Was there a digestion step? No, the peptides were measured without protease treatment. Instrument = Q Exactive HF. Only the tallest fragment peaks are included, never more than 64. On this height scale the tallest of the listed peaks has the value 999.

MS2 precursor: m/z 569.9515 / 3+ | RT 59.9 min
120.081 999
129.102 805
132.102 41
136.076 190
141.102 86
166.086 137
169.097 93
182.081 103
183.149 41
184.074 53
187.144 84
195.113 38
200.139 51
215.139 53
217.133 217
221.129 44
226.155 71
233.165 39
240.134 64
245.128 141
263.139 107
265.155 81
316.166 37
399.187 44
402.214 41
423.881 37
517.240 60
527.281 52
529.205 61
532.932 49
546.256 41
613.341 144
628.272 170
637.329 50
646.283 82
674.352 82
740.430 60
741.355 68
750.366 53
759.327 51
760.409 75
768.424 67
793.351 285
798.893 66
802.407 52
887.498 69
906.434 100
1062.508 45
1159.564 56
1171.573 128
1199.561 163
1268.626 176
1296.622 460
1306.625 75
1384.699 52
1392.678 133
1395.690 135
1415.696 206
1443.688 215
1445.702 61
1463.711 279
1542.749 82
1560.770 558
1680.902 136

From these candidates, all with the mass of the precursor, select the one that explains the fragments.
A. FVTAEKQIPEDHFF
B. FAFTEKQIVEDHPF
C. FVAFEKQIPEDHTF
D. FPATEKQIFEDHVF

Answer: D (FPATEKQIFEDHVF). Number of matched b and y ions: 4 for A, 5 for B, 3 for C and 18 for D.

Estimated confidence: 99%
Fragment assignments: 120.081: imm F | 141.102: internal PA-28 | 166.086: y1 | 169.097: internal PA | 217.133: a2 | 245.128: b2 | 265.155: y2 | 316.166: b3 | 399.187: internal PATE | 402.214: y3 | 517.240: y4 | 527.281: internal PATEK | 529.205: internal FEDH | 546.256: b5 | 628.272: y5-18 | 646.283: y5 | 674.352: b6 | 793.351: y6 | 802.407: b7 | 906.434: y7 | 1306.625: b11 | 1392.678: y11 | 1415.696: a12 | 1443.688: b12 | 1445.702: y12-18 | 1463.711: y12 | 1542.749: b13 | 1560.770: y13